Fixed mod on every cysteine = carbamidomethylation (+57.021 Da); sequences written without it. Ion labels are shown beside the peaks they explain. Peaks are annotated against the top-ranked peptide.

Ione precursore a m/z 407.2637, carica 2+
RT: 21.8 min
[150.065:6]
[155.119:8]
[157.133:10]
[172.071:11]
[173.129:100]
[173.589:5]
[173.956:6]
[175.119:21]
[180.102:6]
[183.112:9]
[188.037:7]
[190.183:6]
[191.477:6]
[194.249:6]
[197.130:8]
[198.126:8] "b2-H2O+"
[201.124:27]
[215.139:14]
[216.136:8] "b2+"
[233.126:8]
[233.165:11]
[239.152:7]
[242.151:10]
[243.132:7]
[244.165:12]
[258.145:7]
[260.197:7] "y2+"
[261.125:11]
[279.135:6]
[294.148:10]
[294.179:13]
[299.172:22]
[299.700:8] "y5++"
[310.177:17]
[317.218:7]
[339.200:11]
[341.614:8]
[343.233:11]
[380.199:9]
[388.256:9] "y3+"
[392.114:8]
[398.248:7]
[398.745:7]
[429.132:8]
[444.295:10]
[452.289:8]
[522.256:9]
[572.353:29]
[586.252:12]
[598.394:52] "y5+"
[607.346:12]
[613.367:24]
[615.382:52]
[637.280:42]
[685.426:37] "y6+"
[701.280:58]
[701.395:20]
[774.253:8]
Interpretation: KSIPQLK, 85%
Chemical formula: C37H68N10O10
Monoisotopic mass: 812.5120 Da
Bonds covered: 4 of 6
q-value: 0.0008
Residues whose order the peaks leave open: I3-P4, L6-K7

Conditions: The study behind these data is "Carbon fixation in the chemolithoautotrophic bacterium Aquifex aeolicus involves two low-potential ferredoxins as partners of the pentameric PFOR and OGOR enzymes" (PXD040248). The sample was sourced from Aquifex aeolicus. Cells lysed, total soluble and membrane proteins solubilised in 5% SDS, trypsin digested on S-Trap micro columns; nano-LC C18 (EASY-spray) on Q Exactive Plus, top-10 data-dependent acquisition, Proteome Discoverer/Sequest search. Conditions of this sample: strain: VF5; material: cells; medium: SME mineral medium with thiosulfate under H2/CO2; time: late exponential phase; extract: total protein extract (5% SDS), S-Trap digestion. The protease used was trypsin. Fragmentation: HCD.